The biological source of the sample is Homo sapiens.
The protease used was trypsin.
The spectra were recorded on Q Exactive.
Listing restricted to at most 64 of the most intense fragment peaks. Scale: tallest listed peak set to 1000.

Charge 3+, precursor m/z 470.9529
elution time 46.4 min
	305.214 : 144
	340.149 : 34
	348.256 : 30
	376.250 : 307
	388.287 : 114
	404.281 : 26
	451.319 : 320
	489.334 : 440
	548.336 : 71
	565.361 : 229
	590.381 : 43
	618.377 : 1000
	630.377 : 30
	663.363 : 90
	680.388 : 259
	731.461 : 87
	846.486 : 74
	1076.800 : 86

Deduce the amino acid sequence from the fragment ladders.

At charge 3+, a precursor m/z of 470.9529 gives a neutral mass of 1409.837 Da.

y ladder, read from the C-terminal end, beginning with water plus a proton (19.018):
y1 451.319: +432.301 = K(+304.21)
y2 565.361: +114.042 = N
y3 680.388: +115.027 = D
From the last y ion to the whole peptide (MH+): 730.46 = a stretch of undetermined residues

b ladder from the N-terminus, baseline proton = 1.007:
b1 376.250: +375.243 = A with the terminal +304.21
b2 489.334: +113.084 = L/I
b3 618.377: +129.043 = E
b4 731.461: +113.084 = L/I
b5 846.486: +115.025 = D
Step from the final b ion to the whole peptide (MH+ - H2O): 546.35 = a gap (could be K(+304.21) + N, in either order)

Calculated mass 1409.838 Da; matched peptide [TMTpro]-AIEIDNK[TMTpro]. These steps cannot tell L from I.

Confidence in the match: high, 99%
Assigned peaks:
* 451.319 = y1
* 565.361 = y2
* 680.388 = y3
* 376.250 = b1
* 489.334 = b2
* 618.377 = b3
* 731.461 = b4
* 846.486 = b5
* 548.336 = y2-NH3
* 663.363 = y3-NH3
* 348.256 = a1
* 590.381 = a3
* 305.214 = intact tag